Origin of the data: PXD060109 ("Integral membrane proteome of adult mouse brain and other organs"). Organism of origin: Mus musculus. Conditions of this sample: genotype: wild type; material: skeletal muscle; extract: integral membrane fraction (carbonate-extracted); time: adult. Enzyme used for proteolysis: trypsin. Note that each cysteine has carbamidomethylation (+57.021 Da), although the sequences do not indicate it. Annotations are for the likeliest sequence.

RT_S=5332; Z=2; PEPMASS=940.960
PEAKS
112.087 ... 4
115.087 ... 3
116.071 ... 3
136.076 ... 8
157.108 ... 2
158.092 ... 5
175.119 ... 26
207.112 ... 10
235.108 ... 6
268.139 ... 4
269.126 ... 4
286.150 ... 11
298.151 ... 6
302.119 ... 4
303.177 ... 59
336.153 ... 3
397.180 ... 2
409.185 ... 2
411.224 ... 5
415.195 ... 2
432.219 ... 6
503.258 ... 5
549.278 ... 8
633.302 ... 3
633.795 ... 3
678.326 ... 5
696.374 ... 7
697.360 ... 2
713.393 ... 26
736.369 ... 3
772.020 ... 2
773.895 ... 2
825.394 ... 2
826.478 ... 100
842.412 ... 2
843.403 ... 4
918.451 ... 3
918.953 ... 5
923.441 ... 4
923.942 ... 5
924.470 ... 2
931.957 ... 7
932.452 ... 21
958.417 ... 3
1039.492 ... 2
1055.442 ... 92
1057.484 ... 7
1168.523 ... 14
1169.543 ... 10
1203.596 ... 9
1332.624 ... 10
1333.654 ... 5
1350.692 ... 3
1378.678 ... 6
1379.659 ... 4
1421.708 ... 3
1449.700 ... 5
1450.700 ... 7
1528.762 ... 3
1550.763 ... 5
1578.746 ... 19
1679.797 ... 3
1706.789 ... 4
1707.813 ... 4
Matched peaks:
m/z 175.119: y1+ +R
m/z 303.177: y2+ +Q
m/z 432.219: y3+ +E
m/z 503.258: y4+ +A
m/z 713.393: y6+ +PL
m/z 826.478: y7+ +L
m/z 1203.596: y10+ +FDD
m/z 1332.624: y11+ +E
m/z 235.108: b2+ +AY
m/z 336.153: b3+ +T
m/z 549.278: b5+ +GR
m/z 678.326: b6+ +E
m/z 825.394: b7+ +F
m/z 1055.442: b9+ +DD
m/z 1168.523: b10+ +L
m/z 633.302: b11++ +P
m/z 1378.678: b12+ +L
m/z 1449.700: b13+ +A
m/z 1578.746: b14+ +E
m/z 1706.789: b15+ +Q
m/z 157.108: y1-H2O+
m/z 158.092: y1-NH3+
m/z 286.150: y2-NH3+
m/z 415.195: y3-NH3+
m/z 696.374: y6-NH3+
m/z 924.470: y8-NH3+
m/z 1039.492: y9-NH3+
m/z 736.369: y12-NH3++
m/z 207.112: a2+
m/z 1421.708: a13+
m/z 931.957: precursor-H2O++
m/z 932.452: precursor-NH3++
m/z 411.224: internal-PLAE
m/z 112.087: immonium R-NH3
m/z 136.076: immonium Y
m/z 1450.700: b13+ isotope
Top candidate: AYTGREFDDLPLAEQR 99%
Chemical formula: C82H125N23O28 | Cleavages seen: 12 of 15 | From protein: Sarcoplasmic/endoplasmic reticulum calcium ATPase 1 (Atp2a1, Q8R429) | Protein positions: 652-667 | Observed mass: 1879.905 Da | Residues whose order the peaks leave open: A1-Y2, G4-R5